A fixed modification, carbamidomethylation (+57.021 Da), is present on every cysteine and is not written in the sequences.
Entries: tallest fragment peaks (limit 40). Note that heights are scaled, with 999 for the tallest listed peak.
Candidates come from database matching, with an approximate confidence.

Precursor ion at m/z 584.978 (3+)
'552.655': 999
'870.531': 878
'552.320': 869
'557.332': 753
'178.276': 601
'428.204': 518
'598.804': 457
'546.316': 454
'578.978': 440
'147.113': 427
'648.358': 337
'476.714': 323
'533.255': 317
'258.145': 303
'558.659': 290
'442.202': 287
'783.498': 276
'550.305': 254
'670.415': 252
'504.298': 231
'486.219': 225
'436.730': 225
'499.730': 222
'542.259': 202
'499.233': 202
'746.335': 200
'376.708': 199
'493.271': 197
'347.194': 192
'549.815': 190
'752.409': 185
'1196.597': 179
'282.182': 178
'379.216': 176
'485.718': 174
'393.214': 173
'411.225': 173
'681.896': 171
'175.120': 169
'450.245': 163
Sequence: HRS[Phospho]LTAHSLLPLAEK - 70%; alternatively HRSLT[Phospho]AHSLLPLAEK - 25%
The doubt is over which residue is modified.
Precursor neutral mass: 1751.912 Da
Ion assignments, assuming the first:
precursor-H3PO4+++ 13C: 552.655
y8+: 870.531
precursor-H3PO4+++: 552.320
y5+: 557.332
b10++: 598.804
precursor-H2O+++: 578.978
y1+: 147.113
b6-H3PO4+: 648.358
b8-H2O++: 476.714
b9-H2O++: 533.255
y2-H2O+: 258.145
b7++: 442.202
y7+: 783.498
y6+: 670.415
y9++: 504.298
b8-H3PO4++: 436.730
b9++: 542.259
b6+: 746.335
b9-H3PO4++: 493.271
y3+: 347.194
b10-H3PO4++: 549.815
b10+: 1196.597
int. PLA: 282.182
b8++: 485.718
b7-H3PO4++: 393.214
int. PLAE: 411.225

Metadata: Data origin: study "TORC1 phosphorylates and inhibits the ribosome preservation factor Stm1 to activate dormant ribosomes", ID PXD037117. Species listed for the study: Saccharomyces cerevisiae and Homo sapiens. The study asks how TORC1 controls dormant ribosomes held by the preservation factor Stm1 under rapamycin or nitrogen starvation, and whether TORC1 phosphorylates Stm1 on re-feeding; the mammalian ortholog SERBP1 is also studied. Instrument of acquisition: Orbitrap Fusion Lumos.